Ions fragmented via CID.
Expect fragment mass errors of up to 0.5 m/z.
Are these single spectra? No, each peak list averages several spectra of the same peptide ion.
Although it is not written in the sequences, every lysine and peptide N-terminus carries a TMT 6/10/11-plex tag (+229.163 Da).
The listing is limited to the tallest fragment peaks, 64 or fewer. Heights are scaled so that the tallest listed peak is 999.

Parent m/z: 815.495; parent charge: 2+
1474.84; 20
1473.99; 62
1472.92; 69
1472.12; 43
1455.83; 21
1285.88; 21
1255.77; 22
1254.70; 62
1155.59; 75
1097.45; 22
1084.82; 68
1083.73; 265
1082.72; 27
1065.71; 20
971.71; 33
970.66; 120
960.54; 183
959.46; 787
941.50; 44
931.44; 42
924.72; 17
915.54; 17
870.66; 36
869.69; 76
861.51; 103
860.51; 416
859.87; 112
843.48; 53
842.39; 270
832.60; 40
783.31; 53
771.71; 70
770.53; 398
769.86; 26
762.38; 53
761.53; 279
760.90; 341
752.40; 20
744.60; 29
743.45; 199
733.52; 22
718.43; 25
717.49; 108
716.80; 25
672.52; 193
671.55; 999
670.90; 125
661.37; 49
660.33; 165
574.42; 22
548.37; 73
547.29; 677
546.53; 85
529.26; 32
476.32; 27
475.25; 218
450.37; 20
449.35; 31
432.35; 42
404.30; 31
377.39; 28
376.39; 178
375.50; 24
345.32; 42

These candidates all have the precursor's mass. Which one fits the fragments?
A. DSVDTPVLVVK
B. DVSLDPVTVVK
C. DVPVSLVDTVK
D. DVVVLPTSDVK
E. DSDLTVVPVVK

Answer: E

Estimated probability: 99%
Identified fragments: 345.32 -> b1; 376.39 -> y1; 377.39 -> y1 isotope; 404.30 -> a2; 432.35 -> b2; 475.25 -> y2; 476.32 -> y2 isotope; 529.26 -> b3-H2O; 547.29 -> b3; 548.37 -> b3 isotope; 574.42 -> y3; 660.33 -> b4; 661.37 -> b4 isotope; 671.55 -> y4; 672.52 -> y4 isotope; 743.45 -> b5-H2O; 744.60 -> b5-H2O isotope; 761.53 -> b5; 762.38 -> b5 isotope; 770.53 -> y5; 771.71 -> y5 isotope; 842.39 -> b6-H2O; 843.48 -> b6-H2O isotope; 860.51 -> b6; 861.51 -> b6 isotope; 869.69 -> y6; 870.66 -> y6 isotope; 941.50 -> b7-H2O; 959.46 -> b7; 960.54 -> b7 isotope; 970.66 -> y7; 971.71 -> y7 isotope; 1065.71 -> y8-H2O; 1083.73 -> y8; 1084.82 -> y8 isotope; 1155.59 -> b9; 1254.70 -> b10; 1255.77 -> b10 isotope; 1285.88 -> y10